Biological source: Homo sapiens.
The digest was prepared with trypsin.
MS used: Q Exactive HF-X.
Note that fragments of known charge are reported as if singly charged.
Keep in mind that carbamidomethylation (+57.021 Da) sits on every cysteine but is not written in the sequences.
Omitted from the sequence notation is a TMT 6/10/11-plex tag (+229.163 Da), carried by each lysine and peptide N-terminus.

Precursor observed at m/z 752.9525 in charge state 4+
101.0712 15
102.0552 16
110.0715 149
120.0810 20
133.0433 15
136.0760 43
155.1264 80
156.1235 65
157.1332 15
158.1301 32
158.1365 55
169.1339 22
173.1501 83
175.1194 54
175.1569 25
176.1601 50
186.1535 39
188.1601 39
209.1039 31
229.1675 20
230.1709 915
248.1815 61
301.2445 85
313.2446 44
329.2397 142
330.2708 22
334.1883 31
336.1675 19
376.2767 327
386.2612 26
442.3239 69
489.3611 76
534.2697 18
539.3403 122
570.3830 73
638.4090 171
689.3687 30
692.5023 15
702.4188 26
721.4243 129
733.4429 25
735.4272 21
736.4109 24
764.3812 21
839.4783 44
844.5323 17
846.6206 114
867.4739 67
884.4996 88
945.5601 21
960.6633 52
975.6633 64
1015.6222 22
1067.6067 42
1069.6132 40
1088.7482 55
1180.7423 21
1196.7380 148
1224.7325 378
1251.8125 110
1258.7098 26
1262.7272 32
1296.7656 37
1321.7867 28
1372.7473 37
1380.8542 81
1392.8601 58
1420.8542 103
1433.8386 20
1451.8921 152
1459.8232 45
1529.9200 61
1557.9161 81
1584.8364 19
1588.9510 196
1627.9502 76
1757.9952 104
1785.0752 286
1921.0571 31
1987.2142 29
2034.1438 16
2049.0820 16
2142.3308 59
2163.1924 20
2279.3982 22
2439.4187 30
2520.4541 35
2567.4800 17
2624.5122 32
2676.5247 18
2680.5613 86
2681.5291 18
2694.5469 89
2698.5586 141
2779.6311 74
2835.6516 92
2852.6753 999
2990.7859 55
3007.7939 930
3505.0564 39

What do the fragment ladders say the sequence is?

A precursor at m/z 752.9525 with charge 4+ means a neutral mass of 3007.781 Da.

y series | from C-terminus | start H2O + H+ (19.018):
y1 376.2767: +357.2589 = K(+229.16)
y2 489.3611: +113.0844 = L/I
y3 846.6206: +357.2595 = K(+229.16)
y4 975.6633: +129.0427 = E
y5 1088.7482: +113.0849 = L/I
y6 1251.8125: +163.0643 = Y
y7 1380.8542: +129.0417 = E
y8 1451.8921: +71.0379 = A
y9 1588.9510: +137.0589 = H
y11 1785.0752: +196.1242 = tentatively P + V, order unknown
y12 2142.3308: +357.2556 = K(+229.16)
y13 2279.3982: +137.0674 = H
y14 2439.4187: +160.0205 = C(+57.02)
y15 2567.4800: +128.0613 = Q
y16 2680.5613: +113.0813 = L/I
Subtracting the last y ion from MH+: 328.23 = V with the terminal +229.16

b ladder, starting at 1.007 for a proton, read from the N-terminus:
b1 329.2397: +328.2324 = V with the terminal +229.16
b2 442.3239: +113.0842 = L/I
b3 570.3830: +128.0591 = Q
b5 867.4739: +297.0909 = tentatively C(+57.02) + H, order unknown
b6 1224.7325: +357.2586 = K(+229.16)
b7 1321.7867: +97.0542 = P
b8 1420.8542: +99.0675 = V
b9 1557.9161: +137.0619 = H
b11 1757.9952: +200.0791 = tentatively A + E, order unknown
b12 1921.0571: +163.0619 = Y
b13 2034.1438: +113.0867 = L/I
b14 2163.1924: +129.0486 = E
b15 2520.4541: +357.2617 = K(+229.16)
MH+ less water exceeds the last b ion by 470.32, corresponding to tentatively K(+229.16) + L/I, order unknown

With a calculated mass of 3007.782 Da, VLQCHKPVHAEYLEKLK is the matched peptide. The ladders do not distinguish L from I.

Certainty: very high
Peak labels: 230.1709 tag ion, 1224.7325 b6, 376.2767 y1, 1785.0752 y11, 1588.9510 y9, 1451.8921 y8, 110.0715 H immonium, 1196.7380 a6, 329.2397 b1, 846.6206 y3, 1251.8125 y6, 1757.9952 b11, 1420.8542 b8, 2680.5613 y16, 301.2445 a1, 1380.8542 y7, 1557.9161 b9, 489.3611 y2, 570.3830 b3, 442.3239 b2, 867.4739 b5, 975.6633 y4, 1529.9200 a9, 2142.3308 y12, 1392.8601 a8, 1088.7482 y5, 839.4783 a5, 136.0760 Y immonium, 2520.4541 b15, 1921.0571 b12, 334.1883 PVH internal, 2439.4187 y14, 1321.7867 b7, 702.4188 b8-NH3++, 2279.3982 y13, 2163.1924 b14, 534.2697 PVHAE internal, 2567.4800 y15, 102.0552 E immonium, 2034.1438 b13, 133.0433 C(cam) immonium, 101.0712 Q immonium